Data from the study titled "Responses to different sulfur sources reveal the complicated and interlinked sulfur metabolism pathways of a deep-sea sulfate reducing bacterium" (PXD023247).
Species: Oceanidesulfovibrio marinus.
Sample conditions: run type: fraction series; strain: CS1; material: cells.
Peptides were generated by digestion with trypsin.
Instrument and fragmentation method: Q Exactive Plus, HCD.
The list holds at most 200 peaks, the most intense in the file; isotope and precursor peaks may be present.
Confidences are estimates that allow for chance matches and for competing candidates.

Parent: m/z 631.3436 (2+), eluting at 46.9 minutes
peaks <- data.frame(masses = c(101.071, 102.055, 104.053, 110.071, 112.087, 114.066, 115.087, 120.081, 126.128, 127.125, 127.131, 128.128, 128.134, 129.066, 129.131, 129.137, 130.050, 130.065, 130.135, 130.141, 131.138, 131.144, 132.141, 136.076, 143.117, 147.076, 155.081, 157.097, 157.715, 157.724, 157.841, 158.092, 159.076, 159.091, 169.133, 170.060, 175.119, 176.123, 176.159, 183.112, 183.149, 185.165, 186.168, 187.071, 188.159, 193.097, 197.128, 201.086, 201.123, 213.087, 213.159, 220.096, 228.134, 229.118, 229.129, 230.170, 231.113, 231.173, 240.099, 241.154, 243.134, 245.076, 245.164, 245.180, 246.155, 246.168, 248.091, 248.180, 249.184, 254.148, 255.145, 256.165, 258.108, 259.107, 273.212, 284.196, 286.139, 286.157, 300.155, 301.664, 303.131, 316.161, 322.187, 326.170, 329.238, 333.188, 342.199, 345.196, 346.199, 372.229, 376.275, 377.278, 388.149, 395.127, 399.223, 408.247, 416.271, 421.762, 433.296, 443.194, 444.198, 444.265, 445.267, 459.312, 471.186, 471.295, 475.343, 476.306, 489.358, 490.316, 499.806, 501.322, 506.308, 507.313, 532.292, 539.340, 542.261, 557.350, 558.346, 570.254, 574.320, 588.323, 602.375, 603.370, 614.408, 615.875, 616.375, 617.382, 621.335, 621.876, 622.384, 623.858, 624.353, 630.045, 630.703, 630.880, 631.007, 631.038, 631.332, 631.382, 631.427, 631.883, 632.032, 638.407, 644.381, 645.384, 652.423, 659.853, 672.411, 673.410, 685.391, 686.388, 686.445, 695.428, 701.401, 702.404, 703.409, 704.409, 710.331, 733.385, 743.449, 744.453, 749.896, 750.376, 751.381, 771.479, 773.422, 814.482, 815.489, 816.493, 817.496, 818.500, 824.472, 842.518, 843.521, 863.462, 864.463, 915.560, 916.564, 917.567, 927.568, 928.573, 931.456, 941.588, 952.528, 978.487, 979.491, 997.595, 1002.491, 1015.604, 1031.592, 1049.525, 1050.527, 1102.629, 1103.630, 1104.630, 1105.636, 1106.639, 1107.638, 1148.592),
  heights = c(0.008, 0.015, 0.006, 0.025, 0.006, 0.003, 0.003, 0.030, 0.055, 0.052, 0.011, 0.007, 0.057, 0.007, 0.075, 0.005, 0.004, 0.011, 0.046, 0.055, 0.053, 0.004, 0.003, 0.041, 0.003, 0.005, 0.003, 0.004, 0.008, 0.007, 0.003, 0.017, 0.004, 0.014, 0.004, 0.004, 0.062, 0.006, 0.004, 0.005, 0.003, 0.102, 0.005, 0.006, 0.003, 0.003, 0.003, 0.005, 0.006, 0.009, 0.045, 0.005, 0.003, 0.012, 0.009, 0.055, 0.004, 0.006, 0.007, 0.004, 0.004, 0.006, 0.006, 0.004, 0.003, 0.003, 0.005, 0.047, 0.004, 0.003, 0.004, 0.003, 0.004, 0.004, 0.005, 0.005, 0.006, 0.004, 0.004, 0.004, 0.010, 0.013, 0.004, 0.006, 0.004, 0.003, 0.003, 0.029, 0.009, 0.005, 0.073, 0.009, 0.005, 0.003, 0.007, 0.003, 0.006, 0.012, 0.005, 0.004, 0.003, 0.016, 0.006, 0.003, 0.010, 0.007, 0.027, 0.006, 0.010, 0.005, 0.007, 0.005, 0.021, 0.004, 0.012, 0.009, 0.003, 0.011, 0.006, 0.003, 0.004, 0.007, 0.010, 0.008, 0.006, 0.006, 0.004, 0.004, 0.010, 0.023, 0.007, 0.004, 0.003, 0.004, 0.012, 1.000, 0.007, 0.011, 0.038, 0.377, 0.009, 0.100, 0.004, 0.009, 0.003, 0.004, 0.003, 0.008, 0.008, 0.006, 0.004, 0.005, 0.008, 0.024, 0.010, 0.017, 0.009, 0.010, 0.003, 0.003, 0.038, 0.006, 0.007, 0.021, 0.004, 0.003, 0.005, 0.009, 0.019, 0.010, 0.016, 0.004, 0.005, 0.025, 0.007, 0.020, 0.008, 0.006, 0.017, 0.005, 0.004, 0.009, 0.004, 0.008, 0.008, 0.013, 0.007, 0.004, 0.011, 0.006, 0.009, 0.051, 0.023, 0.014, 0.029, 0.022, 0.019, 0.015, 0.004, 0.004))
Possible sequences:
1. LVADIEDALFR | very high, 99%
Bonds covered: 9 of 10 | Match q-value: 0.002 | Neutral mass: 1260.673 Da
Fragment ions: 102.055 immonium E, 112.087 immonium R-NH3, 120.081 immonium F, 126.128 reporter, 127.125 reporter, 127.131 reporter, 128.128 reporter, 128.134 reporter, 129.131 reporter, 129.137 reporter, 130.135 reporter, 130.141 reporter, 131.138 reporter, 131.144 reporter, 132.141 reporter 13C, 158.092 y1-NH3, 175.119 y1, 176.123 y1 13C, 185.165 a2, 186.168 a2 13C, 213.159 b2, 284.196 b3, 286.139 int(VAD), 300.155 int(ADI), 322.187 y2, 399.223 b4, 506.308 y4, 507.313 y4 13C, 621.335 y5, 750.376 y6, 751.381 y6 13C, 863.462 y7, 864.463 y7 13C, 978.487 y8, 979.491 y8 13C, 1049.525 y9, 1050.527 y9 13C, 1148.592 y10